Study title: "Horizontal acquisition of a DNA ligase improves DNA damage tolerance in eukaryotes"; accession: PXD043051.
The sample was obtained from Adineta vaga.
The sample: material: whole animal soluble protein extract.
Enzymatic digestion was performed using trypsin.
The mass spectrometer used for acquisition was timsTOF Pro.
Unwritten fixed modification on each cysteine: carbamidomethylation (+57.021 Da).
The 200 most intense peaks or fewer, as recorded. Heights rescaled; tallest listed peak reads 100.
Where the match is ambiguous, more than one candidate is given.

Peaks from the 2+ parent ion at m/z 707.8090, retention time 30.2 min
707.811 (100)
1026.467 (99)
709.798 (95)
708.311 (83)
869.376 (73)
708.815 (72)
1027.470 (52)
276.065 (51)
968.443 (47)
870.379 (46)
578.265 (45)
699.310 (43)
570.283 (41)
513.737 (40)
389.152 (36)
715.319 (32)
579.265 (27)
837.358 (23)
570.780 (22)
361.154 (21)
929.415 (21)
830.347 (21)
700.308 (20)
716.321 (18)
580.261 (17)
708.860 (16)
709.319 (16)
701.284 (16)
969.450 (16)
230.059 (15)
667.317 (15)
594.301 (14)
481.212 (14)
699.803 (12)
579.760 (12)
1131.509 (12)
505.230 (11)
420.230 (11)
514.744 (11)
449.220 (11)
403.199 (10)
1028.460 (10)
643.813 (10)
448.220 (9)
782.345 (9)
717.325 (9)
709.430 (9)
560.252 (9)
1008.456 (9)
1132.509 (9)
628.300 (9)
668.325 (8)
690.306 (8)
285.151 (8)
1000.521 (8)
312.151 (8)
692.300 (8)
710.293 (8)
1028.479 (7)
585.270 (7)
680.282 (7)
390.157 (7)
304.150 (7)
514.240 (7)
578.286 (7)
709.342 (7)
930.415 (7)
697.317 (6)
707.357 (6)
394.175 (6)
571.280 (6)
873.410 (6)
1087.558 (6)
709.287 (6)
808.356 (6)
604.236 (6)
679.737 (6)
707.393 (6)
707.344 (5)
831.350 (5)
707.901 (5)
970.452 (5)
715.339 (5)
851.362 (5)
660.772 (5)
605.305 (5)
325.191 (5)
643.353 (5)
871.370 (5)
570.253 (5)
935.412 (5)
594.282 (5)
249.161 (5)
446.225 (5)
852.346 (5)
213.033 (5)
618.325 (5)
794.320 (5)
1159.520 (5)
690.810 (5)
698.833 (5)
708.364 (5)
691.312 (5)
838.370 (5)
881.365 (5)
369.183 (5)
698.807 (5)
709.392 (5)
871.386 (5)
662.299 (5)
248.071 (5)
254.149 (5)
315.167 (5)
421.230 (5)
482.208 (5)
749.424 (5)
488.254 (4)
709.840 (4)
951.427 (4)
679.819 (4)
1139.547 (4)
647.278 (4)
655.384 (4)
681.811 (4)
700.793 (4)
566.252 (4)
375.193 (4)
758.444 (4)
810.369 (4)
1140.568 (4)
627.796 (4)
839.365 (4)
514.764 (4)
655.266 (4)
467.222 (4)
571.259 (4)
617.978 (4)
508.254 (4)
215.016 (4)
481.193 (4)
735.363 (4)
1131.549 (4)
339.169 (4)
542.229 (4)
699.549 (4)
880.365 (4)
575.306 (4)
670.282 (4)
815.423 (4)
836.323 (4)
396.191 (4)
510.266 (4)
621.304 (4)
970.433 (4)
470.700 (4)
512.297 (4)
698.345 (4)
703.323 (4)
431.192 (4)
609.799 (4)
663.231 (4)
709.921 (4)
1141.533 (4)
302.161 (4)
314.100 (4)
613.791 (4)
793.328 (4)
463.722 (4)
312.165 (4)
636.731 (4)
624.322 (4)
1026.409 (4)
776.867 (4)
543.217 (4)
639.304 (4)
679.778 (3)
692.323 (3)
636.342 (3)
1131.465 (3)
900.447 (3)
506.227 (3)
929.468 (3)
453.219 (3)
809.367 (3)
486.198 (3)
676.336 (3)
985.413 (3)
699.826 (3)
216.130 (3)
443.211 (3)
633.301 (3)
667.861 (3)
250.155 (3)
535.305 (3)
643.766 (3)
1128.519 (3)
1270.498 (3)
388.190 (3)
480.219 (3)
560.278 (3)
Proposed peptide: CDLPVDHPSCSK
Assignment confidence: 99%
Lower-ranked matches: none close
PTMs: only the fixed ones
Molecular formula: C57H91N17O21S2
Precursor mass error: +1.2 ppm
Intensity explained: 44%
Cleavage: one end was not made by the enzyme
Order not shown by the fragments: C10-K12
Ion assignments:
- 707.811: parent²⁺
- 1026.467: y9
- 708.311: parent²⁺+i
- 708.815: parent²⁺+2i
- 1027.470: y9+i
- 276.065: b2
- 578.265: y5
- 570.283: y10²⁺
- 513.737: y9²⁺
- 389.152: b3
- 715.319: y6
- 579.265: y5+i
- 837.358: b7
- 570.780: y10²⁺+i
- 361.154: a3
- 929.415: y8
- 830.347: y7
- 716.321: y6+i
- 709.319: parent²⁺+3i
- 481.212: y4
- 717.325: y6+2i
- 560.252: y5-H2O
- 1008.456: y9-H2O
- 1028.479: y9+2i
- 585.270: b5
- 390.157: b3+i
- 514.240: y9²⁺+i
- 930.415: y8+i
- 394.175: y3
- 571.280: y10²⁺+2i
- 831.350: y7+i
- 698.807: parent-H2O²⁺
- 248.071: a2
- 1139.547: y10
- 627.796: y11²⁺
- 809.367: a7
- 486.198: b4
- 633.301: int. PVDHPS